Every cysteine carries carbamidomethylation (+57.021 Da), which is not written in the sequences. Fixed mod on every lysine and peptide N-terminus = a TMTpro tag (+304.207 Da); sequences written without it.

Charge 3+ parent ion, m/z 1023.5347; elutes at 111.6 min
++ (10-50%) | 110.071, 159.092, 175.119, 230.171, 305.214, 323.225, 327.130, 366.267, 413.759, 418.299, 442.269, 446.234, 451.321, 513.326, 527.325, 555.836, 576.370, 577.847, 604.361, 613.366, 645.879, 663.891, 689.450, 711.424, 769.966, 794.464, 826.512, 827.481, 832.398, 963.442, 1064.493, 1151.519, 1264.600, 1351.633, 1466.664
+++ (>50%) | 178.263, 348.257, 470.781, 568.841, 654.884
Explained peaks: 175.119 y1; 418.299 b1; 576.370 b3; 689.450 b4; 826.512 b5; 413.759 b5++; 442.269 b6++; 470.781 b7++; 527.325 b8++; 577.847 b9++; 613.366 b10++; 663.891 b11++; 769.966 b13++; 827.481 b14++; 832.398 y7-CH4SO; 963.442 y8-CH4SO; 1064.493 y9-CH4SO; 1151.519 y10-CH4SO; 1264.600 y11-CH4SO; 1351.633 y12-CH4SO; 1466.664 y13-CH4SO; 568.841 b9-H2O++; 604.361 b10-H2O++; 654.884 b11-H2O++; 711.424 b12-H2O++; 110.071 immonium H; 305.214 intact tag
First choice: LGTLHGGLTATLVDSISTMALM[Oxidation]CTER, probability 50%; or LGTLHGGLTATLVDSISTM[Oxidation]ALMCTER, probability 50%
The fragments leave the site open.
Source protein: Acyl-coenzyme A thioesterase 13 (Acot13, Q9CQR4)
Protein's organism: Mus musculus
Precursor neutral mass: 3067.582 Da

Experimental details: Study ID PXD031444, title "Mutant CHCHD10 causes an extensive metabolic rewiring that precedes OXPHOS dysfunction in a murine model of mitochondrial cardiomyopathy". Sample species: Mus musculus. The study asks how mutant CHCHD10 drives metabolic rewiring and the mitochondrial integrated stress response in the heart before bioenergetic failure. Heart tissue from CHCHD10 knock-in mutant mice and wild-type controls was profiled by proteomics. Sample conditions: material: heart. Enzyme: trypsin. The spectra come from Orbitrap Fusion Lumos, and fragmentation was by HCD.